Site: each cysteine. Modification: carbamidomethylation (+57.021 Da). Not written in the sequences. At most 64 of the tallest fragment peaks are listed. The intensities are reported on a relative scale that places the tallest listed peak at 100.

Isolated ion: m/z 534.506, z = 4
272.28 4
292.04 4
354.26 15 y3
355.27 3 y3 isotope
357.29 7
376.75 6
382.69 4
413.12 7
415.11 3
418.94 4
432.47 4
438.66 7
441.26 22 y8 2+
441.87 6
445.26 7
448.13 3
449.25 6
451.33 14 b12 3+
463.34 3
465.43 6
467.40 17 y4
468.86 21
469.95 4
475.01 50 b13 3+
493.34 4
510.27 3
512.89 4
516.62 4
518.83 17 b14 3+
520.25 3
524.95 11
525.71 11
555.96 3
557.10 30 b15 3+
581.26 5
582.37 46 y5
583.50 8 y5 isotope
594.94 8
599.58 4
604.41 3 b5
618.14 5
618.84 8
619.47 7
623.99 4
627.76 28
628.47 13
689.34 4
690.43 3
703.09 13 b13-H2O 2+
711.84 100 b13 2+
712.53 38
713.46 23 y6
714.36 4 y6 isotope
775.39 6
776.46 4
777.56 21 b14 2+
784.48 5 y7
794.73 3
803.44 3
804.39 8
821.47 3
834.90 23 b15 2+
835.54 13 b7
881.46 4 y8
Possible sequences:
1. HTHIDK[+6.0201]PDCSGPAMDISNK[+6.0201]	99%
Molecular formula: C75[13C]12H139N27O31S2
Monoisotopic mass: 2133.9974 Da
Matched intensity: 59%
Cleavages seen: 8 of 18
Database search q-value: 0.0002
Source protein: Transmembrane 9 superfamily member 2 (Tm9sf2, P58021)
Residues: 241-259

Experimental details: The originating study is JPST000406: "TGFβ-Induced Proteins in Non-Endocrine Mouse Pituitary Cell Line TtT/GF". Material from Mus musculus was analysed. Conditions of this sample: strain: TtT/GF; material: cultured cells; silac mix: vehicle (light) and SB431542 TGFβ receptor I inhibitor (heavy); fraction: fraction 10. Protein cleavage by trypsin. The spectra were recorded on LTQ Orbitrap. MS2 resolution: low (0.5 m/z tolerance).